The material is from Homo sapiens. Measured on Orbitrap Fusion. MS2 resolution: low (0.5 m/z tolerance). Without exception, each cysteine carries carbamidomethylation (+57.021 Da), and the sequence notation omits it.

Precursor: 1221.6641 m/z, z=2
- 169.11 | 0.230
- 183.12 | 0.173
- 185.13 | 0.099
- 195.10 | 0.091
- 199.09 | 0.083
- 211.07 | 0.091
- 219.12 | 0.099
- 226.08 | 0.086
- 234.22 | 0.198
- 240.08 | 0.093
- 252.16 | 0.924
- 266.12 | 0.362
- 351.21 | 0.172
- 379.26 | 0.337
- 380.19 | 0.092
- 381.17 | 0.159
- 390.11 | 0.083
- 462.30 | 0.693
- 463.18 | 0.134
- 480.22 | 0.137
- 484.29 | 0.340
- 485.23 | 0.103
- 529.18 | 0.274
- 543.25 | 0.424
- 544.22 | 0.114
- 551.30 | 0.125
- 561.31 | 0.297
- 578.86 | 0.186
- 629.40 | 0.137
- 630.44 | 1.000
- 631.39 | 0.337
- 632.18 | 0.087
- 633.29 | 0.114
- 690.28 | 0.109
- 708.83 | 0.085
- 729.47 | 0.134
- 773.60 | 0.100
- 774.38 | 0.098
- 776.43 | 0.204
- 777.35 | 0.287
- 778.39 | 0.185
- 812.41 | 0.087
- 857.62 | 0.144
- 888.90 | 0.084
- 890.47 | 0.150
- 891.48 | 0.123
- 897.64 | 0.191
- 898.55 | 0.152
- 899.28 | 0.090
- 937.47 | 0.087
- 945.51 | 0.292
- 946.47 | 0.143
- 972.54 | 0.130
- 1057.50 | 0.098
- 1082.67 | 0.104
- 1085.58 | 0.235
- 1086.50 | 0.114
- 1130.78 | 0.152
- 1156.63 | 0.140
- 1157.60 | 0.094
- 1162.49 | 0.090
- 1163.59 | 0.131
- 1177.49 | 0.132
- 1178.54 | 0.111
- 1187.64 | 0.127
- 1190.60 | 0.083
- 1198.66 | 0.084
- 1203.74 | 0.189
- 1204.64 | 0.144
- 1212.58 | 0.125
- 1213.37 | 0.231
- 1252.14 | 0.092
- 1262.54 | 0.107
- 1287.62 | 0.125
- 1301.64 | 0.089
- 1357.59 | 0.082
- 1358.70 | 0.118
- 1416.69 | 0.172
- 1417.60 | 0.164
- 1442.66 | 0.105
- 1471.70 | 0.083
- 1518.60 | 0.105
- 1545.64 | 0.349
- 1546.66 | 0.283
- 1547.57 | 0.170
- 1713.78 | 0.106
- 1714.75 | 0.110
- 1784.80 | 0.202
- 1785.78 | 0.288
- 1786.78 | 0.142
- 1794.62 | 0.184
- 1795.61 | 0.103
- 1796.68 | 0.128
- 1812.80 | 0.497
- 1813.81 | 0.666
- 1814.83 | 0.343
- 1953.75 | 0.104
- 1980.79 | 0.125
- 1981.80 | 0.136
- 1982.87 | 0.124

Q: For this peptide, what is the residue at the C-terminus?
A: Lysine (K)

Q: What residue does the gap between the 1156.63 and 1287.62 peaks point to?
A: Delta = 130.99; match: methionine (M) (residue mass 131.04).

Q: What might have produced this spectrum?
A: R(+10.01)SPEAPQPVIAMEEPAVPAPLPK(+8.01) 0.99

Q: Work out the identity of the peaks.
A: 226.08 [a2] | 234.22 [y2-H2O] | 252.16 [y2] | 351.21 [b3] | 462.30 [y4] | 480.22 [b4] | 551.30 [b5] | 630.44 [y6] | 631.39 [y6 M+1] | 729.47 [y7] | 776.43 [b7] | 897.64 [y9] | 972.54 [b9] | 1057.50 [a10] | 1085.58 [b10] | 1086.50 [b10 M+1] | 1156.63 [b11] | 1157.60 [b11 M+1] | 1212.58 [prec-H2O++] | 1287.62 [b12] | 1357.59 [y13] | 1416.69 [b13] | 1417.60 [b13 M+1] | 1545.64 [b14] | 1546.66 [b14 M+1] | 1713.78 [b16] | 1714.75 [b16 M+1] | 1812.80 [b17] | 1813.81 [b17 M+1] | 1980.79 [b19] | 1981.80 [b19 M+1]